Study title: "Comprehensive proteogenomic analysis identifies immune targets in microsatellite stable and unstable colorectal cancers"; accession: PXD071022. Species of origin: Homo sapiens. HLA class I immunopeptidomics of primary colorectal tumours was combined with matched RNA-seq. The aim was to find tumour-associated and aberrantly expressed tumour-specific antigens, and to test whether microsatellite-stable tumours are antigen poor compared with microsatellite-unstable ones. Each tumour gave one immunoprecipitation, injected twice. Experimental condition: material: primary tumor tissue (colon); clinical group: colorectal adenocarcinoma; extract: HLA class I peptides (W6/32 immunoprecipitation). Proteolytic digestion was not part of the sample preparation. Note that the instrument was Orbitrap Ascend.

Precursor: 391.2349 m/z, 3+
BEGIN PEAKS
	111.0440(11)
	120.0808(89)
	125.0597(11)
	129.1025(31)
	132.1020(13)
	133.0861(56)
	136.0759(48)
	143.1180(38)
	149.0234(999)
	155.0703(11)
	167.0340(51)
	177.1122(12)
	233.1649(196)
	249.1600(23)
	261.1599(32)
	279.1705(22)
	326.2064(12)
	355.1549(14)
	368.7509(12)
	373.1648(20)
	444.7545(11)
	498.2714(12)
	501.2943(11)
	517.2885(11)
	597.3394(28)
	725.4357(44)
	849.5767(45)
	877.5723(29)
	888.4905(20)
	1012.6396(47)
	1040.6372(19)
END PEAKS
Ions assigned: 120.0808: immonium F, 129.1025: y_1-H2O, 136.0759: immonium Y, 143.1180: a_2, 444.7545: y_7²⁺, 498.2714: y_4, 501.2943: y_8²⁺, 597.3394: y_5, 725.4357: y_6, 888.4905: y_7
Top candidate: AVLYKVGFFK [secure, 99%]
Chemical formula: C60H90N12O12
Calculated monoisotopic mass: 1170.6801 Da
Precursor error: +2.3 ppm
Matched intensity: 17%
Cleavages seen: 5 of 9
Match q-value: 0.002
Protein: Integrin alpha-X (ITGAX, P20702)
Protein positions: 1125-1134
Protein's organism: Homo sapiens
Measured neutral mass: 1170.683 Da
Stretches of unproven order: A1-V2, G7-K10